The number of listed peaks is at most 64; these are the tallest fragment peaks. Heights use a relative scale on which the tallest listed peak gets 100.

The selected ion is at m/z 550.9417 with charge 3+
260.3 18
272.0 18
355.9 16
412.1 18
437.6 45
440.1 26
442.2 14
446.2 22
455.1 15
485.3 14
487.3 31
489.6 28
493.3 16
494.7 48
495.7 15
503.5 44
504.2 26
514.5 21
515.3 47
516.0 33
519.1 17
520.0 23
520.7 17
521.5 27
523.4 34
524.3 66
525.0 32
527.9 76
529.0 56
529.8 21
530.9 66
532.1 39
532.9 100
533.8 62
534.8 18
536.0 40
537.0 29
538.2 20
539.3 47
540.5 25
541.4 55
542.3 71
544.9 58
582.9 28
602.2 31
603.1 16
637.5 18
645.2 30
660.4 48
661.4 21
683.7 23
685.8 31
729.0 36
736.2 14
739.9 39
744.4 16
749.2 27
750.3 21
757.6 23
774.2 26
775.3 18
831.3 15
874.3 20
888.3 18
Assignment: (+57.02)-HSYAEEKFDNLLK
Match confidence: leaning, 70%
Could also be: none of these, doubtful, 30%
Measured neutral mass: 1649.803 Da
Peak identities: 544.9 = precursor-H2O+++; 729.0 = y12++; 487.3 = y4; 685.8 = y11++; 602.2 = y5; 645.2 = b5; 582.9 = b9++; 749.2 = y6; 504.2 = y8++; 774.2 = b6; 260.3 = y2; 603.1 = y5 M+1

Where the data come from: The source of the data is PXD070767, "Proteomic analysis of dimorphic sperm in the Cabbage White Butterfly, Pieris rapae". Origin (species): Pieris rapae rapae. Conditions of this sample: health: wild-caught adult male. Protease for the digest: trypsin. Precursors were fragmented using CID; instrument: Orbitrap Fusion Lumos. Expect fragment mass errors of up to 0.5 m/z.